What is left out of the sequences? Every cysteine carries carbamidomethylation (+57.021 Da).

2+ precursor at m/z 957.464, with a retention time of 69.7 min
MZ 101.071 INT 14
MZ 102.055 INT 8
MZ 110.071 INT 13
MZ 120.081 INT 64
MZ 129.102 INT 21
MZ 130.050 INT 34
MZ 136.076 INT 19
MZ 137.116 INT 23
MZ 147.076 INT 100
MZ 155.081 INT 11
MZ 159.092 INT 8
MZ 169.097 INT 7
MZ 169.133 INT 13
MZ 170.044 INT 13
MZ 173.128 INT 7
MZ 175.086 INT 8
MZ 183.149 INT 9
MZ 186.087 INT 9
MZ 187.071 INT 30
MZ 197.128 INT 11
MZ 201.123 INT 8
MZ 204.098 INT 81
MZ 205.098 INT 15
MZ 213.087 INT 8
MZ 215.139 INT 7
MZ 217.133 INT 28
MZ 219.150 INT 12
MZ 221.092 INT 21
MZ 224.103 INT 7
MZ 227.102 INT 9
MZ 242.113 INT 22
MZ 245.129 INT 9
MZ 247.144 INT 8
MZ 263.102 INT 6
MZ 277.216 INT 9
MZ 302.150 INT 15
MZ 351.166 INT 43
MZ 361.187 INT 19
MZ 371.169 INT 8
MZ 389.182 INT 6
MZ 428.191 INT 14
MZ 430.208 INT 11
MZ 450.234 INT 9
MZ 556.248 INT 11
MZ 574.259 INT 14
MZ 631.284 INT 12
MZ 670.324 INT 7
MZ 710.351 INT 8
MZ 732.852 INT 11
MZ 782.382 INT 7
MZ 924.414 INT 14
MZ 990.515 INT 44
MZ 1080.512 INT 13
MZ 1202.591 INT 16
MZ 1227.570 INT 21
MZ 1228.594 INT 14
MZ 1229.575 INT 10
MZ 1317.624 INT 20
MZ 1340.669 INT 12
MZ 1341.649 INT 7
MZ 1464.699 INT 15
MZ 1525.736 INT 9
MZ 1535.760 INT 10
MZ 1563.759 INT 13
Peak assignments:
101.071  Q immonium
120.081  F immonium
130.050  y1-NH3
147.076  y1
155.081  internal-GP
186.087  y2-H2O
187.071  y2-NH3
204.098  y2
205.098  internal-FG
213.087  internal-PD
217.133  internal-PF-CO
219.150  internal-FV-CO
224.103  b3-H2O
242.113  b3
245.129  internal-PF
247.144  internal-FV
263.102  internal-N(deam)F
302.150  internal-GPF
351.166  y3
361.187  a4
371.169  b4-H2O
389.182  b4
428.191  b5-H2O
430.208  internal-PFGQ
450.234  y4
556.248  b6-H2O
574.259  b6
670.324  b7-NH3
732.852  b13^2
782.382  b14^2
924.414  y8
990.515  b9
1080.512  y9
1202.591  b11
1227.570  y10
1317.624  b12
1340.669  y11
1464.699  b13
1525.736  y13
1535.760  a14
1563.759  b14
Proposed peptide: SGPFGQIFRPDN(deam)FVFGQ
Chance of being right: 99%
Modified residues: deamidation on N12
Calculated monoisotopic mass: 1912.9108 Da
Share of listed intensity explained: 76%
Measured neutral mass: 1912.913 Da
Residues whose order the peaks leave open: S1-P3, G5-Q6, P10-D11

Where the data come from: The sample derives from Homo sapiens. SILAC-labelled cell lysates mixed, limited proteolysis with proteinase K followed by trypsin (double digestion) or trypsin only (single digestion); bottom-up LC-MS/MS on a Q Exactive, three technical injections per biological replicate. Sample conditions: material: cell lysate; method: SILAC, Q Exactive; silac pair: MCF-10A vs MCF-7. Ion dissociation was performed by HCD.